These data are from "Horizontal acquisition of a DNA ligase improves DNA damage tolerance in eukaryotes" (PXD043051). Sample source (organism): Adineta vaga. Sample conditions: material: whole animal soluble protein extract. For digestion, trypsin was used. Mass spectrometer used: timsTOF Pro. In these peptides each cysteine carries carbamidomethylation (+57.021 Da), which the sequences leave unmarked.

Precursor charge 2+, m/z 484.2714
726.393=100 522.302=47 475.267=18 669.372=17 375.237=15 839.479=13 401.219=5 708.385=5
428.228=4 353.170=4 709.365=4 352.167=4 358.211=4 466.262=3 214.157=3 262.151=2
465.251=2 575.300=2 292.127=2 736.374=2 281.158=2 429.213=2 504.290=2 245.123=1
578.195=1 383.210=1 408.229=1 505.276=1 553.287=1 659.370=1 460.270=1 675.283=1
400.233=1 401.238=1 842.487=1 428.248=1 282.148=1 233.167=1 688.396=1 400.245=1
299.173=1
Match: QIGFFLSR
Probability correct: 0.80
Alternatives: QLGFFLSR [0.20]
Interpreted peaks, assuming the first: 262.151 [y2], 375.237 [y3], 522.302 [y4], 669.372 [y5], 726.393 [y6], 839.479 [y7], 299.173 [b3], 245.123 [y2-NH3], 358.211 [y3-NH3], 504.290 [y4-H2O], 505.276 [y4-NH3], 708.385 [y6-H2O], 709.365 [y6-NH3], 281.158 [b3-H2O], 282.148 [b3-NH3], 428.228 [b4-H2O], 429.213 [b4-NH3], 575.300 [b5-H2O], 214.157 [a2], 475.267 [parent-H2O++], 352.167 [internal GFF], 408.229 [internal FFL], 465.251 [internal IGFF]